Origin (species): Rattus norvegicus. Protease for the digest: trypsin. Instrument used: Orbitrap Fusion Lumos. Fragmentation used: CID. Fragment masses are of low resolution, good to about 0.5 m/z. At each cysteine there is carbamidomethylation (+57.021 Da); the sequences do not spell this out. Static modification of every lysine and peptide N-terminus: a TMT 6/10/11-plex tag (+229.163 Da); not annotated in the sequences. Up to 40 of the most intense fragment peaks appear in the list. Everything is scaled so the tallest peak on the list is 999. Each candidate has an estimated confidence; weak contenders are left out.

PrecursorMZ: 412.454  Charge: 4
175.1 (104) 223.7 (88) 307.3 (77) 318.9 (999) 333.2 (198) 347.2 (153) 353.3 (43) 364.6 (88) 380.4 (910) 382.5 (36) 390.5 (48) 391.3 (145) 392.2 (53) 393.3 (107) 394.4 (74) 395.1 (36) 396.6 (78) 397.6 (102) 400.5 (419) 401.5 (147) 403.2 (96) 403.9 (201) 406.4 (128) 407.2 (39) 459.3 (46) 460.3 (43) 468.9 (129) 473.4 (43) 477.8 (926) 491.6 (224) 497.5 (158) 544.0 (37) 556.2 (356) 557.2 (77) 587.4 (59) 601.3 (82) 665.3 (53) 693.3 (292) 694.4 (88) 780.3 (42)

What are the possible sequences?
1. YYHHQQDRDR (prob. 98%)

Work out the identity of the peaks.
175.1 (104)[y1] 223.7 (88)[y3++] 307.3 (77)[?] 318.9 (999)[y7+++] 333.2 (198)[?] 347.2 (153)[b3++] 353.3 (43)[?] 364.6 (88)[y8+++] 380.4 (910)[?] 382.5 (36)[?] 390.5 (48)[?] 391.3 (145)[?] 392.2 (53)[?] 393.3 (107)[b1] 394.4 (74)[?] 395.1 (36)[?] 396.6 (78)[?] 397.6 (102)[?] 400.5 (419)[?] 401.5 (147)[?] 403.2 (96)[?] 403.9 (201)[?] 406.4 (128)[?] 407.2 (39)[?] 459.3 (46)[?] 460.3 (43)[?] 468.9 (129)[y7-H2O++] 473.4 (43)[?] 477.8 (926)[y7++] 491.6 (224)[b9+++] 497.5 (158)[?] 544.0 (37)[?] 556.2 (356)[b2] 557.2 (77)[b2 isotope] 587.4 (59)[?] 601.3 (82)[b7++] 665.3 (53)[a3] 693.3 (292)[b3] 694.4 (88)[b3 isotope] 780.3 (42)[?]